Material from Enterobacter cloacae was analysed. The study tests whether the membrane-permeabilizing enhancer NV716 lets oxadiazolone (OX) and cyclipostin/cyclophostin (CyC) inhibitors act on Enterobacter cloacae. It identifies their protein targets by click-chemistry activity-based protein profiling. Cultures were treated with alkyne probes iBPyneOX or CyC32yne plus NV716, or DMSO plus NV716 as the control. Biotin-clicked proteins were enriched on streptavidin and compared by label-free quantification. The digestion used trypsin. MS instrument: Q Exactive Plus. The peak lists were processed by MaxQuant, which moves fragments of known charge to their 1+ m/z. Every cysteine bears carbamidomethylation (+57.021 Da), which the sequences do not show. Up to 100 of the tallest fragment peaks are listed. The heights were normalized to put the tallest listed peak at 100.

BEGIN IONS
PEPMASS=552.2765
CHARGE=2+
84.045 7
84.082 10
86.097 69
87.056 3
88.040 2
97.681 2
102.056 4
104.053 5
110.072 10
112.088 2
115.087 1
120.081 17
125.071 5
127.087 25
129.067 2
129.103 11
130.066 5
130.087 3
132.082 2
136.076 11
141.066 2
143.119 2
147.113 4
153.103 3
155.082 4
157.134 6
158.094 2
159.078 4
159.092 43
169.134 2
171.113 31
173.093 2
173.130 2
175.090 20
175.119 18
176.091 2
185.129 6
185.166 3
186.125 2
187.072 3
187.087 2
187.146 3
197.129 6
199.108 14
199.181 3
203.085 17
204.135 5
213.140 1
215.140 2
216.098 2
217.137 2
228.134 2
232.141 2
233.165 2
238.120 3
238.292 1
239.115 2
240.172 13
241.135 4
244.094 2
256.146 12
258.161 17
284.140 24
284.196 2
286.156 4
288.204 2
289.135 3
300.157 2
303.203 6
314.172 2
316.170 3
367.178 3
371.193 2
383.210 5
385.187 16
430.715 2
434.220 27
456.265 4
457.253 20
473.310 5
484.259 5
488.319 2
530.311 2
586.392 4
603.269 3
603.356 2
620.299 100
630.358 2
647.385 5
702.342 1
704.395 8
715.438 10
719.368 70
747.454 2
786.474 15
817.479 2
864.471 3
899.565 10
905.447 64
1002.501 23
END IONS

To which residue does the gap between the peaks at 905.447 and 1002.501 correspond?
The residue matching the gap of 97.054 is proline (P), residue mass 97.053.

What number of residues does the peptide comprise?
Residue count: 9.

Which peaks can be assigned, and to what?
y1 +R 175.119
y4 +GAM 434.220
y5 +W 620.299
y6 +V 719.368
y7 +W 905.447
y8 +P 1002.501
b2 +TP 199.108
b3 +W 385.187
b4 +V 484.259
y1-NH3 158.094
y2-NH3 289.135
y5-NH3 603.269
y6-NH3 702.342
b3-H2O 367.178
a2 171.113
a4 456.265
int(GA) 129.067
int(AM-CO) 175.090
int(AM) 203.085
int(PW-CO) 256.146
int(WV-CO) 258.161
int(PW) 284.140
int(WV) 286.156
int(PWV) 383.210
imm M 104.053
imm R-NH3 112.088
imm W 159.092

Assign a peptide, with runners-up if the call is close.
TPWVWGAMR
Conf.: 99%

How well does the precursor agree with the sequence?
The computed m/z is 552.2764; the error is therefore +0.2 ppm.

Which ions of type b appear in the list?
b2, b3 and b4.

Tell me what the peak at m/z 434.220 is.
Ion: y4. m/z: 434.220. Corresponds to the last 4 residues (GAMR), charge 1+.